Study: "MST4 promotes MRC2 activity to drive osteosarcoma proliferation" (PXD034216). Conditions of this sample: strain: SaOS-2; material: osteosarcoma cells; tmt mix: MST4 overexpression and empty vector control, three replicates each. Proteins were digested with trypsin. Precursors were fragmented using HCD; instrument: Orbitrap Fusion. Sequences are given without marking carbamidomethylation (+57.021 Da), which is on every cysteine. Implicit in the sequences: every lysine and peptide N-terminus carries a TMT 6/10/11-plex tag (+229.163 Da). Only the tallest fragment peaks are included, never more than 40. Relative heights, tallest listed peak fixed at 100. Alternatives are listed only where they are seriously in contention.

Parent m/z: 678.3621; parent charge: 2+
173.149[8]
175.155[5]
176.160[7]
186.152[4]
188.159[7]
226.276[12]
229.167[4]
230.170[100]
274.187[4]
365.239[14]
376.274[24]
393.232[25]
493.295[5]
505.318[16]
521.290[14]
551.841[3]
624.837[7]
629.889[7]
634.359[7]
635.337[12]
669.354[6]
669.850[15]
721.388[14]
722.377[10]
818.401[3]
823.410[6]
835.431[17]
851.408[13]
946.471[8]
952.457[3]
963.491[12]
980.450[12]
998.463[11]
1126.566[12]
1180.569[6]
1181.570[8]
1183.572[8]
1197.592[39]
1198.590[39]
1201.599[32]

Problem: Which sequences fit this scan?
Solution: YQNSEEK
Confidence: high, 99%
Other possibilities: none

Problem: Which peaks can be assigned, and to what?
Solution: 230.170 is intact tag, 365.239 is a1, 376.274 is y1, 393.232 is b1, 493.295 is a2, 505.318 is y2, 521.290 is b2, 634.359 is y3, 635.337 is b3, 669.354 is prec-H2O++, 669.850 is prec-NH3++, 721.388 is y4, 818.401 is y5-NH3, 823.410 is a5, 835.431 is y5, 851.408 is b5, 946.471 is y6-NH3, 952.457 is a6, 963.491 is y6, 980.450 is b6

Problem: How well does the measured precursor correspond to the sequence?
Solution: theoretical_mz=678.3640; error=-2.8 ppm.

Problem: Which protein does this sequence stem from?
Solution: Shootin-1 (SHTN1, A0MZ66), residues 324 to 330.